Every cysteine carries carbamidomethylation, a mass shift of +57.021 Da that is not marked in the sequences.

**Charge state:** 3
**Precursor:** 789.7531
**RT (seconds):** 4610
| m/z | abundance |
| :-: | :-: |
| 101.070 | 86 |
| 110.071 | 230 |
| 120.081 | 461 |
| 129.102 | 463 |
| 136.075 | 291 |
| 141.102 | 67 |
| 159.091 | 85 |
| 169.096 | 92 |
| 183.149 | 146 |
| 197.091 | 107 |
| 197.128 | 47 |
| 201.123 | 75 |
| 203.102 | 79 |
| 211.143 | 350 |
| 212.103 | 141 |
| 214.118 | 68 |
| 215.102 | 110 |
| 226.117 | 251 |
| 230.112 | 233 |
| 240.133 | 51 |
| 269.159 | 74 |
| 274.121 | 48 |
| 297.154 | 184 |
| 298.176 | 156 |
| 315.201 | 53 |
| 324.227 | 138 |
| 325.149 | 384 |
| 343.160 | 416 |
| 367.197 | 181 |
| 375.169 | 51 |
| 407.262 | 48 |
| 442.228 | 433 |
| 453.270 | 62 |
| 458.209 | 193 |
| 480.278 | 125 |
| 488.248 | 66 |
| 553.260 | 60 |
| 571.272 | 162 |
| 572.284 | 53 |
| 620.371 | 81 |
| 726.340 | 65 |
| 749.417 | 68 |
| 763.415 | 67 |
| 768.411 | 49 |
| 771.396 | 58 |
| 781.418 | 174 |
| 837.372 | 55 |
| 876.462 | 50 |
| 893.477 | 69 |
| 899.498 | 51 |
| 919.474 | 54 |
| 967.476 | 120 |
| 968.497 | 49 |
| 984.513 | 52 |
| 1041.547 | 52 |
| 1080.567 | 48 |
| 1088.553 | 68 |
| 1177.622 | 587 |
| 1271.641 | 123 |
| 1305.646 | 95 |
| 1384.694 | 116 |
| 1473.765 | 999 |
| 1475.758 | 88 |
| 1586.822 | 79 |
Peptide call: (ac)-ATQVEPLLPAGAPLLQAEEHGLA
Chance of being right: 90%
Other possibilities: -
Modified residues: acetylation on the N-terminus
Molecular formula: C106H171N27O34
Theoretical neutral mass: 2366.2482 Da
Intensity explained: 57%
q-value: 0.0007
Neutral mass: 2366.237 Da
Ion assignments: 101.070 immonium Q, 110.071 immonium H, 141.102 internal-PA-CO, 169.096 internal-PA, 183.149 internal-PL-CO, 197.091 b2-H2O, 211.143 internal-PL, 212.103 internal-TQ-H2O, 215.102 b2, 226.117 internal-PAG, 230.112 internal-TQ, 297.154 internal-PAGA, 324.227 internal-PLL, 325.149 b3-H2O, 343.160 b3, 442.228 b4, 453.270 internal-EPLL, 553.260 b5-H2O, 571.272 b5, 726.340 y7, 837.372 y8-NH3, 967.476 y9, 1080.567 y10, 1177.622 y11, 1473.765 y15

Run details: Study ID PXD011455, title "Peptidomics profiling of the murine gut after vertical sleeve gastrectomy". The biological material was derived from Mus musculus. Sample conditions: extract: 80% acetonitrile supernatant, HLB solid phase extraction, reduced and alkylated peptides. No protease was added before measurement. These spectra were measured on Q Exactive.